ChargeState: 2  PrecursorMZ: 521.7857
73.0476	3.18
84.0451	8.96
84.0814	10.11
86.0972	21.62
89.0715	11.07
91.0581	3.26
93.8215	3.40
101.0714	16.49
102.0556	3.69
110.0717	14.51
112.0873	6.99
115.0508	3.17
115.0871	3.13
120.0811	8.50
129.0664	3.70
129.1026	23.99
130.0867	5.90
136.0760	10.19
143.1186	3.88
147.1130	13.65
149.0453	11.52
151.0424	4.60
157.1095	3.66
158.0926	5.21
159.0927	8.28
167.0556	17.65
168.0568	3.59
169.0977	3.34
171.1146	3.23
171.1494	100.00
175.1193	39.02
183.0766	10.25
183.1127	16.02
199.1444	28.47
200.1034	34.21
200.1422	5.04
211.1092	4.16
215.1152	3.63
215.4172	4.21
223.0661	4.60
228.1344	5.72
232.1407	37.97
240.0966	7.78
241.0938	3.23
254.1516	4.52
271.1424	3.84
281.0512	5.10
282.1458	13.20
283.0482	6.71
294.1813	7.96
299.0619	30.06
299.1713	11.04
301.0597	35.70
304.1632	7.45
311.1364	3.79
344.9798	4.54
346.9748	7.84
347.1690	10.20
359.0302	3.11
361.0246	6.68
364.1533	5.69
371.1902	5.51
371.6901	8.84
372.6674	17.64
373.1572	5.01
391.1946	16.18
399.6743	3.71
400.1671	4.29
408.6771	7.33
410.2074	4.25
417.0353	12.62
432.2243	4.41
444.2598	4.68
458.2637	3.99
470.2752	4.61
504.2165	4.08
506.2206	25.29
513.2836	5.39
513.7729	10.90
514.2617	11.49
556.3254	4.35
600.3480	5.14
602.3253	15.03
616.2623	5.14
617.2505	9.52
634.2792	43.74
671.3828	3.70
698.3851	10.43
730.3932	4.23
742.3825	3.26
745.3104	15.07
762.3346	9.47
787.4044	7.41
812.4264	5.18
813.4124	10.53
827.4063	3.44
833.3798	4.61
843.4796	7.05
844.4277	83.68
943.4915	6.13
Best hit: VVGGQGLQER
Probability correct: 99%
Lower-ranked matches: none close
Mods: none
Chemical formula: C43H75N15O15
Theoretical neutral mass: 1041.5567 Da
Bond coverage: 8 of 9
Source protein: Decarboxylase family protein, lysine decarboxylase (Esi_0013_0133, D8LEB8)
Neutral mass: 1041.557 Da
Stretches of unproven order: G6-L7
Fragment ions: 171.15 [a2]; 844.43 [y8]; 175.12 [y1]; 199.14 [b2]; 86.10 [imm(L/I)]; 101.07 [imm(Q)]; 602.33 [y5]; 299.17 [QGL internal]; 84.05 [imm(E-18)]; 304.16 [y2]; 787.40 [y7]; 112.09 [imm(R-17)]; 943.49 [y9]; 371.19 [LQE internal]; 158.09 [y1-17]; 432.22 [y3]; 730.39 [y6]; 102.06 [imm(E)]; 157.11 [y1-18]; 827.41 [y8-17]

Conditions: Taxon: Ectocarpus siliculosus. Conditions of this sample: strain: Ec32; material: histones from isolated nuclei; extract: acid-extracted histones, SDS-PAGE gel band, protease digest. Protein cleavage by trypsin. Fragmentation by HCD; spectra measured on Q Exactive HF-X.